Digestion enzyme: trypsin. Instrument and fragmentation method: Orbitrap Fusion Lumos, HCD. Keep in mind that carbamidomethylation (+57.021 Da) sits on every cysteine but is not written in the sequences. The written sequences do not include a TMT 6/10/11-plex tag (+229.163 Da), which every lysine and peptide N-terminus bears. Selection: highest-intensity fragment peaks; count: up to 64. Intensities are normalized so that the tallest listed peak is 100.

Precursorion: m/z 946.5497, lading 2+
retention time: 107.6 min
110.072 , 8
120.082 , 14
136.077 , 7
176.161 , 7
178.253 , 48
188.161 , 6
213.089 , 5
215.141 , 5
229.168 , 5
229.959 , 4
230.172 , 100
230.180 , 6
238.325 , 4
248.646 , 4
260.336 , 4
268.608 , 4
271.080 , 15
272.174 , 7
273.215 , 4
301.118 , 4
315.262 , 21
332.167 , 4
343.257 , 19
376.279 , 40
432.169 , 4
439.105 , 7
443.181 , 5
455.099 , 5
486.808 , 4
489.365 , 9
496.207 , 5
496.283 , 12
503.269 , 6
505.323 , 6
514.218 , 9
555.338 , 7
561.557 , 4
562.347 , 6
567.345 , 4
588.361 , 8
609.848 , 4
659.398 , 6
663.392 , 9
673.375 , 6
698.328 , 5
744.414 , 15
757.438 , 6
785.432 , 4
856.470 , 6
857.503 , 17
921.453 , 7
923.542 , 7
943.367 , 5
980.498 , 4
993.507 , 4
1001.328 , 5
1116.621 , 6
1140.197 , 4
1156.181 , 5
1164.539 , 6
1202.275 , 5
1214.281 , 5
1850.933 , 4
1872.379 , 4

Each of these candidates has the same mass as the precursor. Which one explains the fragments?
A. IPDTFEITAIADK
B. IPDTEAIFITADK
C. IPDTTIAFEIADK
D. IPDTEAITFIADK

Choice B (IPDTEAIFITADK).

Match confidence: very high
What each peak is: F immonium (120.08), whole tag (230.17), a1 (315.26), b1 (343.26), y1 (376.28), PDTE internal (443.18), PDTEA internal (514.22), b3 (555.34), y3 (562.35), y4 (663.39), a5 (757.44), b5 (785.43), b6 (856.47), y6 (923.54), b8 (1116.62)